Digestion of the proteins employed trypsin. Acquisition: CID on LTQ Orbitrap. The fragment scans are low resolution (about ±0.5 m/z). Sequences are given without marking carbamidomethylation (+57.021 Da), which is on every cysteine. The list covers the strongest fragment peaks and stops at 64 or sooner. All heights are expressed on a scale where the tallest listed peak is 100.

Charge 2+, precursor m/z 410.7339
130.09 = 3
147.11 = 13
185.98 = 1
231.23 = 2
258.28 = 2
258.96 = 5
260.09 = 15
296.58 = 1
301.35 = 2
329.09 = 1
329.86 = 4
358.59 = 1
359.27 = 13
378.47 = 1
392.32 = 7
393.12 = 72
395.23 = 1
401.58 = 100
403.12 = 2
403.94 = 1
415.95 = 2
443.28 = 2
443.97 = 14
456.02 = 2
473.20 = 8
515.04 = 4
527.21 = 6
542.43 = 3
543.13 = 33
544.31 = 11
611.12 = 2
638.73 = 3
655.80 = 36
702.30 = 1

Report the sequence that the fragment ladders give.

The neutral mass is 819.453 Da for the 2+ precursor at m/z 410.7339.

The y ladder begins at 19.018 (water plus a proton) and is read from the C-terminus:
y1 147.11: +128.09 = K/Q
y2 260.09: +112.98 = L/I
y3 359.27: +99.18 = V
y4 473.20: +113.93 = N
y5 544.31: +71.11 = A
Going from the last y ion to the whole peptide (MH+): 276.15 = maybe E + F, or E + M(+15.99), or L/I + Y; order not shown

Putting the steps together: [276.15 Da]ANVL(K/Q). This is not a full sequence. L stands for leucine or isoleucine, which have the same mass.

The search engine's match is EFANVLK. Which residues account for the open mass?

276.15 = EF (calculated 276.111)
Its calculated mass is 819.449 Da, and the precursor gives 819.453.

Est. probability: 99%
Interpreted peaks:
precursor-18^2: 401.58
y_2: 260.09
y_1: 147.11
y_3: 359.27
y_5: 544.31
y_4: 473.20
y_5-17: 527.21
b_2-18: 258.96
y_1-17: 130.09